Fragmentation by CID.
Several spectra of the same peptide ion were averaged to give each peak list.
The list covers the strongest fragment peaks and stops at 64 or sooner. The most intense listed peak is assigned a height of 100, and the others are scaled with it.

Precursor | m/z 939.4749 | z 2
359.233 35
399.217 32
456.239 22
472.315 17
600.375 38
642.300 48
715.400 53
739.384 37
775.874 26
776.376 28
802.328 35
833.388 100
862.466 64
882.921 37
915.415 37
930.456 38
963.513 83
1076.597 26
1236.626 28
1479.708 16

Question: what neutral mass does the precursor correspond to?
1876.935 Da, calculated as (m/z − 1.00728) × 2.

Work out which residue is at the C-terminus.
The residue is arginine (R).

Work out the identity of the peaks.
y3 (359.233), b4 (399.217), b5 (456.239), y4 (472.315), y5 (600.375), b7 (642.300), y6 (715.400), y14 2+ (775.874), y14 2+ isotope (776.376), b8 (802.328), y15 2+ (833.388), y7 (862.466), y16 2+ (882.921), b9 (915.415), prec-H2O 2+ (930.456), y8 (963.513), y9 (1076.597), y10 (1236.626), y13 (1479.708)

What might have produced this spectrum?
1) IVN[Deamidated]AGGEC[Carbamidomethyl]LTFDQLALR (very strong)

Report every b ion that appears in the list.
b4, b5, b7, b8 and b9.

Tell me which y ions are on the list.
y3, y4, y5, y6, y7, y8, y9, y10, y13, y14, y15 and y16.